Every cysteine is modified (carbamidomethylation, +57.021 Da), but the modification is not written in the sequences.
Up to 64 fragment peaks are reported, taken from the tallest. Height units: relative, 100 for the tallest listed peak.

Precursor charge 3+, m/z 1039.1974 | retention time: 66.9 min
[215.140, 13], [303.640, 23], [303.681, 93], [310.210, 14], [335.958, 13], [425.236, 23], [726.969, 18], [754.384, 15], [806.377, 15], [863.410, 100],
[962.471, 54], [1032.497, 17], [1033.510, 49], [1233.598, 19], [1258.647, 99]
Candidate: FAIESFAEHLLPVLDSLEAAVGDTSGDLAK (confidence 60%); anything else (confidence 40%)
Assigned peaks:
* 863.410 = y9
* 1258.647 = b11
* 962.471 = y10
* 1033.510 = y11
* 425.236 = internal PVLD
* 1233.598 = y13
* 1032.497 = b9
* 806.377 = y8
* 310.210 = internal LPV

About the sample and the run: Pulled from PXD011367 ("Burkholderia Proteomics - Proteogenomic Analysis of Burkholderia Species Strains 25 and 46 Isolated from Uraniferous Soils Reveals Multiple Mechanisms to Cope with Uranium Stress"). In terms of species, the sample is from Burkholderia sp. H5.7(2011). Experimental condition: strain: SRS-46; genome: SAMN08567954; material: cells; treatment: untreated (no uranium); dose: 0 µM uranium; time: 1 day; medium: 4 M medium with 0.04% yeast extract. Proteolytic enzyme: trypsin. Spectra from Q Exactive.